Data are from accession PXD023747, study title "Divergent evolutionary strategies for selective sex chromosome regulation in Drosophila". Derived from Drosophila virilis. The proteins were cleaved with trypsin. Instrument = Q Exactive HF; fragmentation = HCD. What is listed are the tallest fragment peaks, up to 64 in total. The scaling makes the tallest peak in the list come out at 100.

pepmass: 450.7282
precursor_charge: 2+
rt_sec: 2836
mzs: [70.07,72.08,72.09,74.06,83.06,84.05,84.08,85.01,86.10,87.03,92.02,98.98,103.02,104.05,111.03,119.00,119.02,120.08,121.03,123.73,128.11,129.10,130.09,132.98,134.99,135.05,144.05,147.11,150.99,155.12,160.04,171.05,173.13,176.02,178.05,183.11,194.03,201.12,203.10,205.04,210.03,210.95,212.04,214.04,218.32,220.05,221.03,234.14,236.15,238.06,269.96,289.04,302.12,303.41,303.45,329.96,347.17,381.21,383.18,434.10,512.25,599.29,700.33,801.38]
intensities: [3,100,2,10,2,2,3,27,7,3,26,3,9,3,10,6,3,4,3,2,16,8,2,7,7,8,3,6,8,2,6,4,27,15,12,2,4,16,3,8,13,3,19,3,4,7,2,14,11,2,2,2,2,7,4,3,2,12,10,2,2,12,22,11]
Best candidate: VTTSMFSK
ID confidence: very strong
Modified residues: none
Chemical formula: C39H65N9O13S
Monoisotopic mass: 899.4423 Da
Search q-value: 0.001
Source protein: Ribosome biogenesis protein NOP53 (Dvir\GJ15381, B4MD84)
Residues the ladder does not order: none
Ion assignments: {"72.08": "immonium V", "74.06": "immonium T", "84.08": "immonium K-NH3", "104.05": "immonium M", "120.08": "immonium F", "129.10": "y1-H2O+", "130.09": "y1-NH3+", "147.11": "y1+", "173.13": "a2+", "183.11": "b2-H2O+", "201.12": "b2+", "203.10": "internal TT", "234.14": "y2+", "381.21": "y3+", "512.25": "y4+", "599.29": "y5+", "700.33": "y6+", "801.38": "y7+"}